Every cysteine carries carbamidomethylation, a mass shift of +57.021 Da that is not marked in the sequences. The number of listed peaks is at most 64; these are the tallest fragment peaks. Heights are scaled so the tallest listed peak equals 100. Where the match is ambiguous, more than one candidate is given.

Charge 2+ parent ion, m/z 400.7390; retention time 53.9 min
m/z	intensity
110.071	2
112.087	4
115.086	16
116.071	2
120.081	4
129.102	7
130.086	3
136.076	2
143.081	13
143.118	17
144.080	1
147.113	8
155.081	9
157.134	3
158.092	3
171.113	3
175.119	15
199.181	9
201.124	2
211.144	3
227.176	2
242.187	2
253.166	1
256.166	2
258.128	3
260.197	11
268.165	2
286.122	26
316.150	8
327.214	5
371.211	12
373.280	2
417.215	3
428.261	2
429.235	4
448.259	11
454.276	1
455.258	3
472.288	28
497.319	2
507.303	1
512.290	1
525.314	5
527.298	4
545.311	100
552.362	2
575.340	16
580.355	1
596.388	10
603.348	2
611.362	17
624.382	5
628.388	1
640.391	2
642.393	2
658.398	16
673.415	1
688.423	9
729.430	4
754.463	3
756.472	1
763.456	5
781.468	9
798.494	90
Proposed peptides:
- AALPGMLK	very high
Modifications: none
Molecular formula: C36H65N9O9S
Precursor error: +1.1 ppm
Cleavages seen: 6 of 7
Stretches of unproven order: G5-M6
Interpreted peaks: a2 115.086; y1-H2O 129.102; y1-NH3 130.086; b2 143.081; y1 147.113; y2-H2O 242.187; b3 256.166; y2 260.197; LPG internal 268.165; PGM internal 286.122; y4 448.259; y5 545.311; y6 658.398; y7 729.430

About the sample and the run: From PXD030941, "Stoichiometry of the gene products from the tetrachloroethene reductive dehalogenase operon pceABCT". Digestion of the proteins employed trypsin. The instrument used was Orbitrap Exploris 480.